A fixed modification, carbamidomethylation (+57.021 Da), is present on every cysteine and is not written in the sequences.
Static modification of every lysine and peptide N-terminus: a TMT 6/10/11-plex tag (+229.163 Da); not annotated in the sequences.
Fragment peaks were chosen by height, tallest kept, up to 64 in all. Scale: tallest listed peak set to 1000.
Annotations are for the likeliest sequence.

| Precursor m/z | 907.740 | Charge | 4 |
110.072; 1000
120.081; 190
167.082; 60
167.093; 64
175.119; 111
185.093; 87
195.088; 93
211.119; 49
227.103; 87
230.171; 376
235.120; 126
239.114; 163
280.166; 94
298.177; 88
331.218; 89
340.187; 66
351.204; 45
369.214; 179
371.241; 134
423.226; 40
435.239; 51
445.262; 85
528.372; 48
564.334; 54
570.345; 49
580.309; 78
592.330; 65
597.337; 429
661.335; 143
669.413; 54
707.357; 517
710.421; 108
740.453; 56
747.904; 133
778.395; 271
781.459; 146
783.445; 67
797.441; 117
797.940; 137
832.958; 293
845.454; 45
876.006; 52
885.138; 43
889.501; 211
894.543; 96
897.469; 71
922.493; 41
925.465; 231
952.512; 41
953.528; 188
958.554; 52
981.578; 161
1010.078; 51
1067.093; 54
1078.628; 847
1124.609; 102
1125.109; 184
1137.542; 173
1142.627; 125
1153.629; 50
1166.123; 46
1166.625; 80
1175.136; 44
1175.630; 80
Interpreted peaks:
175.119 → y1
435.239 → y3
661.335 → y5
845.454 → y7
1142.627 → y10
331.218 → b1
445.262 → b2
592.330 → b3
707.357 → b4
778.395 → b5
925.465 → b6
1137.542 → b8
747.904 → b9^2+
797.441 → b10^2+
832.958 → b11^2+
889.501 → b12^2+
953.528 → b13^2+
1010.078 → b14^2+
1067.093 → b15^2+
1124.609 → b16^2+
1175.136 → b17^2+
371.241 → y3-CH4SO
597.337 → y5-CH4SO
710.421 → y6-CH4SO
781.459 → y7-CH4SO
894.543 → y8-CH4SO
981.578 → y9-CH4SO
1078.628 → y10-CH4SO
1166.123 → b17-H2O^2+
1166.625 → b17-NH3^2+
564.334 → a3
897.469 → a6
167.082 → int. PS-H2O
185.093 → int. PS
211.119 → int. TH-CO
227.103 → int. PE
235.120 → int. HP
239.114 → int. TH
280.166 → int. PSL-H2O
298.177 → int. PSL
340.187 → int. IPE
369.214 → int. PSLA
528.372 → int. KVA
570.345 → int. PDK
669.413 → int. PDKV
740.453 → int. PDKVA
110.072 → imm. H
120.081 → imm. F
230.171 → whole tag
797.940 → b10^2+ 13C
1125.109 → b16^2+ 13C
1175.630 → b17^2+ 13C
Best candidate: TNFDAFPDKVAIQLNDTHPSLAIPELM(+15.99)R [99%]
Modifications: oxidation on M27
Calculated mass: 3626.9172 Da
Cleavages seen: 21 of 27
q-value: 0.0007
Precursor neutral mass: 3626.931 Da

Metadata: The material is from Mus musculus. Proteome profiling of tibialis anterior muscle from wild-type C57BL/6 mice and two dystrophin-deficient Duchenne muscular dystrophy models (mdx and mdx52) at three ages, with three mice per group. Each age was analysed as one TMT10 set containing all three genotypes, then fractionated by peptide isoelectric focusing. Sample details: strain: C57BL/6 background; material: tibialis anterior muscle; health: mixed: healthy and Duchenne muscular dystrophy models; time: 80 weeks of age; multiplexed genotypes: wild type, mdx, mdx52 (3 mice each); fraction: IEF fraction 60. Protease used: trypsin. Acquisition: HCD on Q Exactive.